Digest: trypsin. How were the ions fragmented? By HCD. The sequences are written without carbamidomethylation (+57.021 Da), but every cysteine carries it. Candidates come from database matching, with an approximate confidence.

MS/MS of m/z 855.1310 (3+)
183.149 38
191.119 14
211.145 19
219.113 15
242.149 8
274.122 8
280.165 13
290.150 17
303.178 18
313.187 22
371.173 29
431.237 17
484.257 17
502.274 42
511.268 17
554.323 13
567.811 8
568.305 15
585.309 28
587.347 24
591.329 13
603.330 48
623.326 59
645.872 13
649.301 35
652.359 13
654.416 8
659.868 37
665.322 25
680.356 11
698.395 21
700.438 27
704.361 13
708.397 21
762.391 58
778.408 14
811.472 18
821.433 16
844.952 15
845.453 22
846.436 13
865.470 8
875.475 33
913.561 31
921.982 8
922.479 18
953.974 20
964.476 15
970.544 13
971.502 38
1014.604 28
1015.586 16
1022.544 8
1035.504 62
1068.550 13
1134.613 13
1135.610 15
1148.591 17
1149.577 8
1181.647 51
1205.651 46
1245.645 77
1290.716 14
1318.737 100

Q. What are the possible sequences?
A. LKDALLDHDLALPLCLLM[Oxidation]AQQR
Reliability: 0.99

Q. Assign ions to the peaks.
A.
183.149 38 int LP-CO
191.119 14 unassigned
211.145 19 int LP
219.113 15 unassigned
242.149 8 unassigned
274.122 8 int LC
280.165 13 unassigned
290.150 17 unassigned
303.178 18 y2
313.187 22 unassigned
371.173 29 int PLC
431.237 17 y3
484.257 17 int LPLC
502.274 42 y4
511.268 17 b9++
554.323 13 unassigned
567.811 8 b10++
568.305 15 unassigned
585.309 28 y5-CH4SO
587.347 24 unassigned
591.329 13 y10-CH4SO++
603.330 48 b11++
623.326 59 y10++
645.872 13 unassigned
649.301 35 y5
652.359 13 unassigned
654.416 8 b6
659.868 37 b12++
665.322 25 unassigned
680.356 11 unassigned
698.395 21 y6-CH4SO
700.438 27 unassigned
704.361 13 unassigned
708.397 21 b13++
762.391 58 y6
778.408 14 unassigned
811.472 18 y7-CH4SO
821.433 16 unassigned
844.952 15 b15++
845.453 22 b15++ isotope
846.436 13 unassigned
865.470 8 unassigned
875.475 33 y7
913.561 31 unassigned
921.982 8 unassigned
922.479 18 unassigned
953.974 20 unassigned
964.476 15 unassigned
970.544 13 unassigned
971.502 38 y8-CH4SO
1014.604 28 unassigned
1015.586 16 unassigned
1022.544 8 b18-H2O++
1035.504 62 y8
1068.550 13 unassigned
1134.613 13 b10
1135.610 15 b10 isotope
1148.591 17 y9
1149.577 8 unassigned
1181.647 51 y10-CH4SO
1205.651 46 b11
1245.645 77 y10
1290.716 14 unassigned
1318.737 100 b12

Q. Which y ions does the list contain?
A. y2, y3, y4, y5, y6, y7, y8, y9 and y10.